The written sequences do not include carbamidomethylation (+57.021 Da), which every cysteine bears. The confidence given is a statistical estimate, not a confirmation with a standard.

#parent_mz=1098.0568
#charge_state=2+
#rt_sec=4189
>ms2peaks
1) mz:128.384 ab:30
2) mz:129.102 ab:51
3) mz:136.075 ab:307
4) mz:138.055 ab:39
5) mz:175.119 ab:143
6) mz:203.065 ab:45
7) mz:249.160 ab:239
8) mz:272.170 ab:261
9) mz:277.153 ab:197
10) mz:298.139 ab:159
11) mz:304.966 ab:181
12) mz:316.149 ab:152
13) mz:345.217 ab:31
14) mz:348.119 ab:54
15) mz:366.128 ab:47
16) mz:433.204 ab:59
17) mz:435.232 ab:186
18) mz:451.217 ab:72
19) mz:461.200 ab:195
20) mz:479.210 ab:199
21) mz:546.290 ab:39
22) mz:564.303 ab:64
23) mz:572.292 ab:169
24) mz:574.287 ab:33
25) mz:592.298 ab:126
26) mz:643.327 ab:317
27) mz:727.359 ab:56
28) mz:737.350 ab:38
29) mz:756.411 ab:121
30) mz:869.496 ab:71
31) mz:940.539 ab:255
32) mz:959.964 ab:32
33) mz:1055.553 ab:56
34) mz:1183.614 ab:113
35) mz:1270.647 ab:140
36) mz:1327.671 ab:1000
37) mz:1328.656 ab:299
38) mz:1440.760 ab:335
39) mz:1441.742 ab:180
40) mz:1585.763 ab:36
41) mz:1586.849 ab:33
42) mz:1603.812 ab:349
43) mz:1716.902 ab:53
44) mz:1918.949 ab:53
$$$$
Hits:
1) IYN(+0.98)SIYIGSQDALIAHYPR (prob. 0.95)
Chemical formula: C101H151N25O30; Precursor mass error: -3.1 ppm; Bond coverage: 16 of 18; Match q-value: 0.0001; From protein: Splicing factor 3B subunit 1 (Sf3b1, Q99NB9); Protein positions: 1268-1286; Organism: Mus musculus; Observed mass: 2194.099 Da; Residues whose order the peaks leave open: I1-Y2, N3-S4
What each peak is:
y12+: 1327.671
y14+: 1603.812
y13+: 1440.760
y5+: 643.327
Y immonium: 136.075
y2+: 272.170
y8+: 940.539
a2+: 249.160
b4+: 479.210
b2+: 277.153
b4-H2O+: 461.200
y3+: 435.232
y4+: 572.292
N(+0.98)SI-H2O internal: 298.139
N(+0.98)SI internal: 316.149
y1+: 175.119
y11+: 1270.647
b5+: 592.298
y6+: 756.411
y10+: 1183.614
a4+: 451.217
y7+: 869.496
a5+: 564.303
y9+: 1055.553
YN(+0.98)S-H2O internal: 348.119
y15+: 1716.902
y17+: 1918.949
YN(+0.98)S internal: 366.128
N(+0.98)S internal: 203.065
b6-H2O+: 737.350
b5-H2O+: 574.287

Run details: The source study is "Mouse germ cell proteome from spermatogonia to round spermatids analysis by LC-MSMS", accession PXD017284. In terms of species, the sample is from Mus musculus. Sample conditions: material: male germ cells; fraction: fraction 4. The digestion used trypsin. Fragmentation: HCD; instrument: Q Exactive HF.